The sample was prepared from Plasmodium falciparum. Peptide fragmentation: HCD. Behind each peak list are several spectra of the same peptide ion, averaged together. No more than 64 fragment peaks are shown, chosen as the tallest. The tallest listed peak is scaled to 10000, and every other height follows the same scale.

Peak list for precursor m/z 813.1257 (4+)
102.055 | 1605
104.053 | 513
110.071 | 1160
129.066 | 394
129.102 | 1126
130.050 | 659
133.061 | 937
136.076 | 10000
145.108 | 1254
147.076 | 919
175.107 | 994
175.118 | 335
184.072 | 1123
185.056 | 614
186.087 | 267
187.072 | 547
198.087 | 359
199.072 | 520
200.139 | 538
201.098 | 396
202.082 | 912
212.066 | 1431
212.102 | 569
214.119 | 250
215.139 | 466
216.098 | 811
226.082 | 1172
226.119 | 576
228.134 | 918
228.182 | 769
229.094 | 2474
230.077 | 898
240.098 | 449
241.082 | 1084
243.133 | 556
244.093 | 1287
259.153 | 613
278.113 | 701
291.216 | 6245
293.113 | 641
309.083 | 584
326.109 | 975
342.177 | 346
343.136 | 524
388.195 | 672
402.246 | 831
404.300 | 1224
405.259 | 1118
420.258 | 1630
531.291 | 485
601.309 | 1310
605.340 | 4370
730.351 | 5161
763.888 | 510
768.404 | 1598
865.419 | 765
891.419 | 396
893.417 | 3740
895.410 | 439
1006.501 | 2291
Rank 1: (+144.10)-NEVNEYLLENNNYEQENNNYGQEK(+144.10)
Estimated probability: 90%
Also possible: none close
Mods: an iTRAQ 4-plex tag on the N-terminus and an iTRAQ 4-plex tag on K24
Calculated monoisotopic mass: 3248.4738 Da
Intensity explained: 69%
Cleavages seen: 10 of 23
Order taken from the database: V3-N4, L8-N19, G21-Q22
Ion assignments:
- 291.216: y1 +K(+144.10)
- 420.258: y2 +E
- 605.340: y4 +GQ
- 768.404: y5 +Y
- 259.153: b1 +(+144.10)-N
- 388.195: b2 +E
- 601.309: b4 +VN
- 730.351: b5 +E
- 893.417: b6 +Y
- 1006.501: b7 +L
- 402.246: y2-H2O
- 531.291: y3-NH3
- 865.419: y6-NH3
- 186.087: int(GQ)
- 201.098: int(NN-CO)
- 214.119: int(VN)
- 215.139: int(LE-CO)
- 216.098: int(NE-CO)
- 226.082: int(NE-H2O)
- 229.094: int(NN)
- 243.133: int(LE)
- 244.093: int(NE)
- 278.113: int(NY)
- 293.113: int(EY)
- 343.136: int(NNN)
- 102.055: imm(E)
- 136.076: imm(Y)
- 145.108: tag ion